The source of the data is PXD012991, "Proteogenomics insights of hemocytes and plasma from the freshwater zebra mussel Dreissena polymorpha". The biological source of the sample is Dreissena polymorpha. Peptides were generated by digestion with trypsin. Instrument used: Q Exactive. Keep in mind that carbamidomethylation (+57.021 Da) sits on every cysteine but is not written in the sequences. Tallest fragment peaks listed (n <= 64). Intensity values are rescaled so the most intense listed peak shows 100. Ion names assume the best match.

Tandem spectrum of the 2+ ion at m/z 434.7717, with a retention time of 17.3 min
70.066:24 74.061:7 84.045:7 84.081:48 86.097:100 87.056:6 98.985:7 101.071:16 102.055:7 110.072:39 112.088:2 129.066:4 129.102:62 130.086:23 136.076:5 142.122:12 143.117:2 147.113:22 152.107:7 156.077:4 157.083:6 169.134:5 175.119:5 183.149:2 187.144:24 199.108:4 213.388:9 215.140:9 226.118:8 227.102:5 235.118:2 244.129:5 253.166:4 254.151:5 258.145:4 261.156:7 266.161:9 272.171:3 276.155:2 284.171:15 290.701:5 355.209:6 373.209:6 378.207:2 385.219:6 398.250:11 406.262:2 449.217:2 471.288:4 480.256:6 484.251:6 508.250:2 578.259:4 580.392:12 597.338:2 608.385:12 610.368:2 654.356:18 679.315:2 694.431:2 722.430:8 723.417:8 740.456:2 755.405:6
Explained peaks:
y1 +K	147.11
y2 +N	261.16
y4 +PL	471.29
y7++ +AIR	406.26
b2 +GA	129.07
b4 +IR	398.25
b6 +PL	608.39
b7 +N	722.43
y1-H2O	129.10
y1-NH3	130.09
y2-NH3	244.13
y5-NH3	610.37
a2	101.07
a6	580.39
a7	694.43
Imm-P	70.07
Imm-K-NH3	84.08
Imm-L/I	86.10
Imm-N	87.06
Imm-R-NH3	112.09
ID: GAIRPLNK
Conf.: 0.98
Other candidates: n/a
PTMs: none
Formula: C38H69N13O10
Calculated mass: 867.5290 Da
Precursor error: -0.2 ppm
Explained intensity: 56%
Bond coverage: 5 of 7
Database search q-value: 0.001
From protein: 60S ribosomal protein L32 (DPMN_000925, A0A9D4MJ77)
Location: 2-9
Protein's organism: Dreissena polymorpha
Precursor neutral mass: 867.529 Da
Order not shown by the fragments: I3-R4, P5-L6
Probable second peptide in the scan: LTGIEAHK (2+), giving b2 215.14, y2 284.17, y3 355.21, y4 484.25, y5 597.34, y6 654.36, y7 755.41